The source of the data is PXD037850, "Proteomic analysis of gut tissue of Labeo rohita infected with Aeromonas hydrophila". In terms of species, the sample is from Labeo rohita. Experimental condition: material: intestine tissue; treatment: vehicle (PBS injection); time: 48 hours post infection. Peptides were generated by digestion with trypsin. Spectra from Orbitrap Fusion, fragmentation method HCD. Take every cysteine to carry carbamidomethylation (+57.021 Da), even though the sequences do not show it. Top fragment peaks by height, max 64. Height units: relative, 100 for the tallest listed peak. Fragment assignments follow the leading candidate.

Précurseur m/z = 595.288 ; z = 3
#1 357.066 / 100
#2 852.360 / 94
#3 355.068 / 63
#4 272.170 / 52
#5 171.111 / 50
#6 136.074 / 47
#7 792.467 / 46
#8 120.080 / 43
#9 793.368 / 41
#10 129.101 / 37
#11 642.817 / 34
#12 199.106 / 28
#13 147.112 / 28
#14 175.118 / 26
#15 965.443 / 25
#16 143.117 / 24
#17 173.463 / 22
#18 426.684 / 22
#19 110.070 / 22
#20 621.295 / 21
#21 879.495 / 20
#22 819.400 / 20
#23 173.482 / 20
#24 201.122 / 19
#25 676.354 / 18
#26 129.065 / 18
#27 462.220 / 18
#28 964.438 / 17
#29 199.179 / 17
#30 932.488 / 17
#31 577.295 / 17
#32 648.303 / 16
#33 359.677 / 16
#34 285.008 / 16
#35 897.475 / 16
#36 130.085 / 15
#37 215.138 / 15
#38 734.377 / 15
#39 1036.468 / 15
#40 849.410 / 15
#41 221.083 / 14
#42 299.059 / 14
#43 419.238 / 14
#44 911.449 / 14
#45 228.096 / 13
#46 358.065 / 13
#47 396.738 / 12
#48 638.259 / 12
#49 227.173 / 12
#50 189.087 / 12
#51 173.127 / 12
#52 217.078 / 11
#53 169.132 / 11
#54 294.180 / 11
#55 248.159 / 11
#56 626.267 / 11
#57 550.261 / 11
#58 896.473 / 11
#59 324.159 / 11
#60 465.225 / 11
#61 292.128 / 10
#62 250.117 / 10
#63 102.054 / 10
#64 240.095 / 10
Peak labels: imm(E) at 102.054, imm(H) at 110.070, imm(Y) at 136.074, a2 at 171.111, y1 at 175.118, b2 at 199.106, int. HALP at 419.238, y6++ at 426.684, int. PSLDH at 550.261, int. PSLDHA at 621.295, y4 at 626.267, y13++ at 793.368, b8 at 819.400, y6 at 852.360, y7 at 965.443
Matches:
  TPPSLDHALPECYQR (90%)
PTMs: only the fixed ones
Molecular formula: C77H118N22O25S
Share of listed intensity explained: 31%
Bonds covered: 5 of 14
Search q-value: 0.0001
Measured neutral mass: 1782.842 Da
Residues whose order the peaks leave open: T1-P2, P3-A8, P10-E11, C12-Q14